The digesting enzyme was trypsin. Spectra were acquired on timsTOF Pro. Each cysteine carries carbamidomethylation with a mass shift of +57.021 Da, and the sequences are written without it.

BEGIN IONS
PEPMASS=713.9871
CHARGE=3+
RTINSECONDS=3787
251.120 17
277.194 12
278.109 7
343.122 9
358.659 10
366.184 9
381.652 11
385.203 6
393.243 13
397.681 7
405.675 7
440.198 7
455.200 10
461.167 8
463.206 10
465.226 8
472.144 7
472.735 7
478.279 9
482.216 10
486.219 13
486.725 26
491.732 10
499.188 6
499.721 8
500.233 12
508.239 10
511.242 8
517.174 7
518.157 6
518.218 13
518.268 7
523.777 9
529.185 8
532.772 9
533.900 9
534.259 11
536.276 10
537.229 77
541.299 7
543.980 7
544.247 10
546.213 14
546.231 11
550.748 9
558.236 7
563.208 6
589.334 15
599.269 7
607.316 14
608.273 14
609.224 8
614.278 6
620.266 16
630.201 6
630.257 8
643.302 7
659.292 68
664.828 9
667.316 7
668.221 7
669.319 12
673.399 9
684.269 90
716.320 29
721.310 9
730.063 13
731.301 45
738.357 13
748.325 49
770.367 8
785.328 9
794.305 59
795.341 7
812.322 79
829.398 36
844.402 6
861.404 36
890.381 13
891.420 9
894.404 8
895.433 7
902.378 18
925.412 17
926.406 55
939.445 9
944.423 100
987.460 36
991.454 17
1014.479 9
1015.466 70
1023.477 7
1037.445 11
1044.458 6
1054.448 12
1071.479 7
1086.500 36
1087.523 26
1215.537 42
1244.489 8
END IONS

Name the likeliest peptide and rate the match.
* NYMHIGIDAAELQM[+15.9949]GDSMK, probability 95%

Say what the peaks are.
{"b2": 278.109, "b6(2+)": 358.659, "internal-AAEL": 385.203, "y8(2+)": 463.206, "b9-NH3(2+)": 499.721, "b9(2+)": 508.239, "a4": 518.218, "b4-NH3": 529.185, "y5": 537.229, "b4": 546.213, "b11-H2O(2+)": 599.269, "b11(2+)": 608.273, "y6-CH4SO": 620.266, "b5": 659.292, "b12(2+)": 664.828, "y6": 684.269, "b6": 716.320, "y7-CH4SO": 748.325, "y7-H2O": 794.305, "y7": 812.322, "b7": 829.398, "y8-CH4SO": 861.404, "y8": 925.412, "b8-H2O": 926.406, "b8": 944.423, "a9": 987.460, "b9": 1015.466, "y9-NH3": 1037.445, "y9": 1054.448, "b10": 1086.500, "b11": 1215.537}

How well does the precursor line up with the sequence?
-1.9 ppm, based on a calculated m/z of 713.9884.

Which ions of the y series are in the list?
y5, y6, y7, y8 and y9.

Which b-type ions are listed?
b2, b4, b5, b6, b7, b8, b9, b10, b11 and b12.

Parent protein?
Complement C3-like (LOC113097363, A0A6P6PBH0, Carassius auratus), residues 452 to 470.